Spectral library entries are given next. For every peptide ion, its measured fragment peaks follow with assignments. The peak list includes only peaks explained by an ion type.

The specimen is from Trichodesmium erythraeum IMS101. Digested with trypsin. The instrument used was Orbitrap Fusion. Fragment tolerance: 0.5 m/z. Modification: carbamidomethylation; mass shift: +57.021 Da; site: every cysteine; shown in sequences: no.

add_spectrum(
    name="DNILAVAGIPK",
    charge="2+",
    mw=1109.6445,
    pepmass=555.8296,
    ions={147.10: (94, "y1"), 202.09: (131, "a2"), 212.06: (93, "b2-18"), 213.02: (95, "b2-17"), 226.13: (102, "y2-18"), 230.03: (999, "b2"), 244.16: (568, "y2"), 343.21: (193, "b3"), 414.29: (157, "y4"), 498.31: (560, "y10^2"), 527.19: (85, "b5"), 584.30: (177, "y6"), 655.38: (158, "y7"), 768.49: (404, "y8"), 769.46: (126, "y8+i")}
)
Estimated confidence: confident

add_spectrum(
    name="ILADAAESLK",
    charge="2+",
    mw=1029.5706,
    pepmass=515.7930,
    ions={129.21: (51, "y1-18"), 147.13: (74, "y1"), 199.22: (568, "a2"), 227.16: (247, "b2"), 329.20: (82, "y3-18"), 347.21: (232, "y3"), 458.22: (76, "y4-18"), 476.31: (104, "y4"), 547.34: (97, "y5"), 600.36: (38, "y6-18"), 618.37: (286, "y6"), 619.34: (85, "y6+i"), 733.39: (251, "y7"), 734.38: (93, "y7+i"), 786.39: (46, "y8-18"), 804.39: (999, "y8"), 917.45: (235, "y9"), 918.46: (151, "y9+i")}
)
Estimated confidence: confident

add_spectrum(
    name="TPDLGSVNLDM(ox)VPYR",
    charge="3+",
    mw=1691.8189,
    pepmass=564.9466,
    ions={171.11: (63, "a2"), 175.15: (174, "y1"), 199.12: (65, "b2"), 218.15: (48, "y3^2"), 314.10: (145, "b3"), 338.20: (105, "y2"), 418.22: (178, "y3-17"), 419.21: (61, "y3-17+i"), 427.22: (89, "b4"), 435.23: (999, "y3"), 436.18: (175, "y3+i"), 484.21: (63, "b5"), 534.34: (331, "y4"), 543.24: (47, "a6"), 571.26: (168, "b6"), 572.27: (71, "b6+i"), 652.28: (121, "b7-18"), 653.38: (48, "b7-18+i"), 670.30: (76, "b7"), 681.28: (182, "y5"), 682.39: (59, "y5+i"), 766.34: (78, "b8-18"), 784.39: (199, "b8"), 785.35: (86, "b8+i"), 796.33: (350, "y6"), 797.34: (161, "y6+i"), 909.41: (64, "y7"), 995.45: (56, "b10-17")}
)
Estimated confidence: confident

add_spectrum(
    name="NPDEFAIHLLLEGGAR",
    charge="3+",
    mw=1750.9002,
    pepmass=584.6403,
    ions={157.07: (333, "y1-18"), 175.10: (323, "y1"), 360.14: (161, "y4"), 471.18: (146, "y5-18"), 483.17: (193, "y9^2"), 489.23: (265, "y5"), 602.28: (216, "y6"), 715.38: (999, "y7"), 716.32: (308, "y7+i"), 828.50: (707, "y8"), 829.50: (177, "y8+i"), 965.55: (145, "y9")}
)
Estimated confidence: confident